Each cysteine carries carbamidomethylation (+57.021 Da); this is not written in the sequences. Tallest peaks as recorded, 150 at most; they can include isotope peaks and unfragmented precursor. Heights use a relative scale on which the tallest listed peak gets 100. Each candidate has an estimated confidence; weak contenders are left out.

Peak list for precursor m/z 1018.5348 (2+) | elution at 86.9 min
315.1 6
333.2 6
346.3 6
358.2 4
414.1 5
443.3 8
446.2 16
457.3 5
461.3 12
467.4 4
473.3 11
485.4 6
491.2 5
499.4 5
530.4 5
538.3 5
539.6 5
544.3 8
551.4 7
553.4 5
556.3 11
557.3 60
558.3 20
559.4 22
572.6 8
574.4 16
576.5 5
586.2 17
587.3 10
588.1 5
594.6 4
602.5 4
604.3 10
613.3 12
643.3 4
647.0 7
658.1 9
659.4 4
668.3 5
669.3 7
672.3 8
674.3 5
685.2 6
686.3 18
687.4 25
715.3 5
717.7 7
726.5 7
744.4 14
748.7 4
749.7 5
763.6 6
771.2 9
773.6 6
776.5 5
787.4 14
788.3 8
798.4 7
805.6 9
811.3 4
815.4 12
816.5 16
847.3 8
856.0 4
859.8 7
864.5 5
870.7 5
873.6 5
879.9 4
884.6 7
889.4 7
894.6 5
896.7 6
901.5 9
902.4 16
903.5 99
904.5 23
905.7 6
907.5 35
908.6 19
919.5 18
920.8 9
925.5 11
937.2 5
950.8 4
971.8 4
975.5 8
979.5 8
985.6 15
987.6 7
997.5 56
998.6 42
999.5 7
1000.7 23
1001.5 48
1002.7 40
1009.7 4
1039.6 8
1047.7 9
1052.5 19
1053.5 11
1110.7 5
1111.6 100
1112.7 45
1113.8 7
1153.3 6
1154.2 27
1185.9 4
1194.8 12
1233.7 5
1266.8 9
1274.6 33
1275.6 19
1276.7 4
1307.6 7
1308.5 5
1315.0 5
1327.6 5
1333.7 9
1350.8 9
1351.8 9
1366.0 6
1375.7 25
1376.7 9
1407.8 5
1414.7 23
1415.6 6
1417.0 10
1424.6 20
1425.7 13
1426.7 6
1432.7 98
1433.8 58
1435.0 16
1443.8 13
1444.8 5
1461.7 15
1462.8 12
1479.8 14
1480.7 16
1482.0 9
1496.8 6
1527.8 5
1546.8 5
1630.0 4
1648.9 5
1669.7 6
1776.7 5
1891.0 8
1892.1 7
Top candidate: FIETIGTYNPLTEPAEIK, 99%
Chemical formula: C94H146N20O30
Calculated monoisotopic mass: 2035.0514 Da
Mass error: +1.8 ppm
Matched intensity: 45%
Cleavages seen: 9 of 17
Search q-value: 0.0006
Neutral mass: 2035.055 Da
Residues the ladder does not order: F1-T4, P10-L11, P14-K18
Assignments: {"443.3": "y4-NH3", "473.3": "b4-H2O", "491.2": "b4", "499.4": "y9++", "556.3": "y10++", "557.3": "y5", "558.3": "y5 isotope", "586.2": "b5-H2O", "604.3": "b5", "643.3": "b6-H2O", "668.3": "y6-H2O", "669.3": "y6-NH3", "686.3": "y6", "744.4": "b7-H2O", "787.4": "y7", "788.3": "y7 isotope", "907.5": "b8-H2O", "908.6": "b8-H2O isotope", "925.5": "b8", "979.5": "y9-H2O", "997.5": "y9", "998.6": "y9 isotope", "1039.6": "b9", "1111.6": "y10", "1112.7": "y10 isotope", "1274.6": "y11", "1275.6": "y11 isotope", "1333.7": "b12-NH3", "1375.7": "y12", "1376.7": "y12 isotope", "1414.7": "y13-H2O", "1432.7": "y13", "1433.8": "y13 isotope", "1461.7": "b13-H2O", "1462.8": "b13-H2O isotope", "1479.8": "b13", "1480.7": "b13 isotope", "1527.8": "y14-H2O"}

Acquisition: Species: Thermaerobacillus caldiproteolyticus. Conditions of this sample: strain: 1A02591; material: culture supernatant (secretome); medium: casein medium (0.3% casein, 0.2% yeast extract, artificial seawater, pH 7.5); time: 12 h growth at 55°C; extract: TCA/acetone precipitated proteins, trypsin digest; genome: JAEILW000000000. The peptides come from proteins digested with trypsin. These are CID spectra acquired on LTQ Orbitrap Elite. Expect fragment mass errors of up to 0.5 m/z.